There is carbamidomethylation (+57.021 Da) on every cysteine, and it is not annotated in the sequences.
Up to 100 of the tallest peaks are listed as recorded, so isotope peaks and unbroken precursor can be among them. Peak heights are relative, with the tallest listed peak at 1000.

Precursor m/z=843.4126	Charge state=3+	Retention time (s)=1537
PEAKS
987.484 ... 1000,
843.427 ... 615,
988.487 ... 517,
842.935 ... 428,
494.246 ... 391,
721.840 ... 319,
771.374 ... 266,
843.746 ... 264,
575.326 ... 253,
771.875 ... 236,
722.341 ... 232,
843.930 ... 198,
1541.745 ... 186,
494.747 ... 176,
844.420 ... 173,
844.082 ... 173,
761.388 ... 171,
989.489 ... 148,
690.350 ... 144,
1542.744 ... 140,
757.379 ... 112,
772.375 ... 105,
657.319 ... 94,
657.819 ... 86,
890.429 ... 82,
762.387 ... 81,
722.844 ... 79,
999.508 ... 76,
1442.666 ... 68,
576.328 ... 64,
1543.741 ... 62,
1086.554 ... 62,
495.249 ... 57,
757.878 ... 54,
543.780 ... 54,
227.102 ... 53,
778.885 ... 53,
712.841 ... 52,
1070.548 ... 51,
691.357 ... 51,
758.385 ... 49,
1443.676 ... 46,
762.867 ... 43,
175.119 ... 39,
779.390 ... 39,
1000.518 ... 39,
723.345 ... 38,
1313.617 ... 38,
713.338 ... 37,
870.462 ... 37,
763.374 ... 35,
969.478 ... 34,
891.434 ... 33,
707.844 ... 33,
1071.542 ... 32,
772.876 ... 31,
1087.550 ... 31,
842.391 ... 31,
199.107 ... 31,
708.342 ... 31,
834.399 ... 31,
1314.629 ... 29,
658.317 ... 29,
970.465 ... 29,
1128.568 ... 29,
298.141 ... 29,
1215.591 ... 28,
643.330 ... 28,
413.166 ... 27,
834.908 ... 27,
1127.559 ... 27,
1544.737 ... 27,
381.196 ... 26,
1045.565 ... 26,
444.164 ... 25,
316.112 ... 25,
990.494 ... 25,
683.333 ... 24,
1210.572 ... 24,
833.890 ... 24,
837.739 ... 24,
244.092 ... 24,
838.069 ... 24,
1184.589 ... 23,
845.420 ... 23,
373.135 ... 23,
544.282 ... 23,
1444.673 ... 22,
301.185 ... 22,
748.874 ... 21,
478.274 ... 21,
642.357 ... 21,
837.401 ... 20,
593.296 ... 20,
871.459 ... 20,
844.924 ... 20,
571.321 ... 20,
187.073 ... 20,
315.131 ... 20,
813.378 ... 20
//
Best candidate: KKGQEADLEAGGEEVPEAN[Deamidated]GSAGKR
Conf.: almost certain
Runners-up: nothing close
Modifications: deamidation on N19
Theoretical neutral mass: 2527.2150 Da
Precursor mass error: +0.4 ppm
Matched intensity: 73%
Bond coverage: 16 of 24
From protein: Cell growth-regulating nucleolar protein (LYAR, Q9NX58)
Neutral mass: 2527.216 Da
Order not shown by the fragments: K1-E5, G20-K24
Labelled peaks:
mz,ion
175.12,y1
187.07,internal AD
199.11,internal PE-CO
227.10,internal PE
244.09,internal GGE
298.14,internal PEA
315.13,internal GQE
316.11,internal EAD
373.14,internal GGEE
381.20,y8++
413.17,internal PEAN[Deamidated]
494.25,y10++
494.75,y10++ 13C
495.25,y10++ 13C2
543.78,y11++
544.28,y11++ 13C
571.32,b5
575.33,y6
576.33,y6 13C
642.36,b6
657.32,b13++
657.82,b13++ 13C
658.32,b13++ 13C2
690.35,y7
691.36,y7 13C
712.84,b14-H2O++
713.34,b14-H2O++ 13C
721.84,b14++
722.34,b14++ 13C
722.84,b14++ 13C2
723.35,b14++ 13C3
757.38,b7
758.39,b7 13C
761.39,y8
762.39,y8 13C
762.87,b15-NH3++
763.37,b15-NH3++ 13C
771.37,b15++
771.88,b15++ 13C
772.38,b15++ 13C2
772.88,b15++ 13C3
837.40,p-H2O+++
837.74,p-H2O+++ 13C
838.07,p-H2O+++ 13C2
870.46,b8
871.46,b8 13C
890.43,y9
891.43,y9 13C
969.48,y10-H2O
970.47,y10-NH3
987.48,y10
988.49,y10 13C
989.49,y10 13C2
990.49,y10 13C3
999.51,b9
1000.52,b9 13C
1070.55,b10
1071.54,b10 13C
1086.55,y11
1087.55,y11 13C
1127.56,b11
1128.57,b11 13C
1184.59,b12
1215.59,y12
1313.62,b13
1314.63,b13 13C
1442.67,b14
1443.68,b14 13C
1444.67,b14 13C2
1541.75,b15
1542.74,b15 13C
1543.74,b15 13C2
1544.74,b15 13C3

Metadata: Taxonomy: Homo sapiens. Peptides were produced with trypsin as the protease. Fragmentation was done with HCD.